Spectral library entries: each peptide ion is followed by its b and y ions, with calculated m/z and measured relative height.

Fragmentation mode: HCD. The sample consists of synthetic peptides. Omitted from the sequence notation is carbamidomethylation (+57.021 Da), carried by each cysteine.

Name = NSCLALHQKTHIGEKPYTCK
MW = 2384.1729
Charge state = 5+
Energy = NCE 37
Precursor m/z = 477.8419
Product m/z & height & assignment \\
1095.5503 & 58 & y9 \\
982.4662 & 342 & y8 \\
925.4448 & 60 & y7 \\
863.9383 & 76 & y14++ \\
796.4022 & 169 & y6 \\
795.4089 & 132 & y13++ \\
731.3796 & 64 & y12++ \\
668.3073 & 999 & y5 \\
667.3321 & 78 & y11++ \\
637.6683 & 129 & y16+++ \\
616.8082 & 120 & y10++ \\
613.9893 & 88 & y15+++ \\
577.2928 & 72 & b10++ \\
576.2946 & 476 & y14+++ \\
571.2545 & 323 & y4 \\
548.2788 & 196 & y9++ \\
491.7368 & 225 & y8++ \\
411.5413 & 51 & y10+++ \\
408.1911 & 524 & y3 \\
398.7047 & 99 & y6++ \\
334.6573 & 465 & y5++ \\
307.1435 & 511 & y2 \\
202.0822 & 196 & b2 \\
147.1128 & 370 & y1 \\
END

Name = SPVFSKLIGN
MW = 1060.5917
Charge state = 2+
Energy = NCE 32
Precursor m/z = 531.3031
Product m/z & height & assignment \\
929.5455 & 104 & b9 \\
877.5142 & 374 & y8 \\
872.5240 & 81 & b8 \\
778.4457 & 999 & y7 \\
759.4399 & 226 & b7 \\
631.3774 & 495 & y6 \\
544.3453 & 174 & y5 \\
518.2609 & 45 & b5 \\
487.7871 & 367 & y9++ \\
431.2289 & 123 & b4 \\
416.2504 & 52 & y4 \\
303.1663 & 64 & y3 \\
284.1605 & 429 & b3 \\
190.0822 & 319 & y2 \\
185.0921 & 795 & b2 \\
133.0608 & 344 & y1 \\
END

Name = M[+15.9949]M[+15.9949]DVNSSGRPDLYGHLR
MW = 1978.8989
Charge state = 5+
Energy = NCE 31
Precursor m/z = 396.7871
Product m/z & height & assignment \\
970.5105 & 95 & y8 \\
873.4577 & 38 & y7 \\
758.4308 & 155 & y6 \\
679.3522 & 59 & y12++ \\
645.3467 & 353 & y5 \\
635.8362 & 99 & y11++ \\
592.3202 & 111 & y10++ \\
509.1734 & 106 & b4 \\
485.7589 & 44 & y8++ \\
482.2834 & 999 & y4 \\
437.2325 & 42 & y7++ \\
425.2619 & 221 & y3 \\
424.2266 & 86 & y11+++ \\
410.1050 & 307 & b3 \\
395.2159 & 189 & y10+++ \\
379.7190 & 99 & y6++ \\
376.2087 & 22 & y9+++ \\
324.1750 & 36 & y8+++ \\
323.1770 & 240 & y5++ \\
295.0781 & 230 & b2 \\
288.2030 & 417 & y2 \\
241.6453 & 198 & y4++ \\
213.1346 & 300 & y3++ \\
175.1190 & 332 & y1 \\
END